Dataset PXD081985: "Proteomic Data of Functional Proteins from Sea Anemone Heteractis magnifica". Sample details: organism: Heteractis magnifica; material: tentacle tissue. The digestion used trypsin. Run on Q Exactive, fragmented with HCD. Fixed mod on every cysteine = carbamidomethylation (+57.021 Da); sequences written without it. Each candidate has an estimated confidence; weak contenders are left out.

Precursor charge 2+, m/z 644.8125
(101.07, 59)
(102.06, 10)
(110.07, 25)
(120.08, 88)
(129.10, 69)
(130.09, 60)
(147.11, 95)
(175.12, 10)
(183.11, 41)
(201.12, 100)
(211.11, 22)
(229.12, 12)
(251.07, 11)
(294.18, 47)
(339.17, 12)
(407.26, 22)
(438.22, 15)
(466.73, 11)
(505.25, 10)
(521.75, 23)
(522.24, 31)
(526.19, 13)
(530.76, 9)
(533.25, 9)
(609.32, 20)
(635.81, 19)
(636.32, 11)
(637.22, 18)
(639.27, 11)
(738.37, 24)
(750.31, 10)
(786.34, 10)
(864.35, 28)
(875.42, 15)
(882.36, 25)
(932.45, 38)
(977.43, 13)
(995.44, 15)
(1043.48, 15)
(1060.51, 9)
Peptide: EVQGHESDLFK, 99%
Monoisotopic mass: 1287.6095 Da | Precursor error: +0.7 ppm | Explained intensity: 88% | Backbone bonds with an ion: 8 of 10 | Precursor neutral mass: 1287.610 Da | Order not shown by the fragments: E1-V2, S7-D8
Fragment annotation:
101.07: immonium Q
102.06: a_1
110.07: immonium H
120.08: immonium F
129.10: y_1-H2O
130.09: y_1-NH3
147.11: y_1
201.12: a_2
211.11: b_2-H2O
229.12: b_2
294.18: y_2
339.17: b_3-H2O
407.26: y_3
438.22: y_7²⁺
466.73: y_8²⁺
521.75: y_9-H2O²⁺
522.24: y_9-NH3²⁺
530.76: y_9²⁺
533.25: b_5-H2O
609.32: y_5
635.81: precursor-H2O²⁺
738.37: y_6
750.31: b_7-NH3
864.35: b_8-H2O
875.42: y_7
882.36: b_8
932.45: y_8
977.43: b_9-H2O
995.44: b_9
1043.48: y_9-NH3
1060.51: y_9